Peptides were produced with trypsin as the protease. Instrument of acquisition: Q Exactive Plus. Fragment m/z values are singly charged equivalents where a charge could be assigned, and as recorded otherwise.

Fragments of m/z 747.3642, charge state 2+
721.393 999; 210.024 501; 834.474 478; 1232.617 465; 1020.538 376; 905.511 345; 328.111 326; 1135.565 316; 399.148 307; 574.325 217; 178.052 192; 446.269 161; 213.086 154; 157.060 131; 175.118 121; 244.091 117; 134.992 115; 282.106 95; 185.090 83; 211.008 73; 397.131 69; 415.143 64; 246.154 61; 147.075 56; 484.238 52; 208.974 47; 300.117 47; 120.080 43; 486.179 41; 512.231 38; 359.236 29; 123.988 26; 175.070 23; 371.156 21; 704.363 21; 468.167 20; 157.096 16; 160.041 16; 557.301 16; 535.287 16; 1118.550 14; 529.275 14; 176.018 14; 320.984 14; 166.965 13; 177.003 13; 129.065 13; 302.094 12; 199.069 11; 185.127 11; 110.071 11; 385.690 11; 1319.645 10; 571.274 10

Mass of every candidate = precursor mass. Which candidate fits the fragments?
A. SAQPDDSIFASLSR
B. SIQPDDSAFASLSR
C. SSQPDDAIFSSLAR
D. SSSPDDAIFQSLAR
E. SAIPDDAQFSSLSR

SSSPDDAIFQSLAR, labeled D. Matched b and y ions per candidate: 1 for A, 1 for B, 6 for C, 13 for D and 2 for E.

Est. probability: 99%
Fragment ions: 120.080 -> imm(F) | 147.075 -> a2 | 157.060 -> b2-H2O | 157.096 -> int. SP-CO | 175.070 -> b2 | 175.118 -> y1 | 185.090 -> int. SP | 185.127 -> int. AI | 213.086 -> int. PD | 244.091 -> b3-H2O | 246.154 -> y2 | 282.106 -> int. SPD-H2O | 300.117 -> int. SPD | 302.094 -> int. DDA | 328.111 -> int. PDD | 359.236 -> y3 | 399.148 -> int. PDDA | 415.143 -> int. SPDD | 446.269 -> y4 | 512.231 -> int. PDDAI | 557.301 -> y5-NH3 | 574.325 -> y5 | 704.363 -> y6-NH3 | 721.393 -> y6 | 834.474 -> y7 | 905.511 -> y8 | 1020.538 -> y9 | 1135.565 -> y10 | 1232.617 -> y11 | 1319.645 -> y12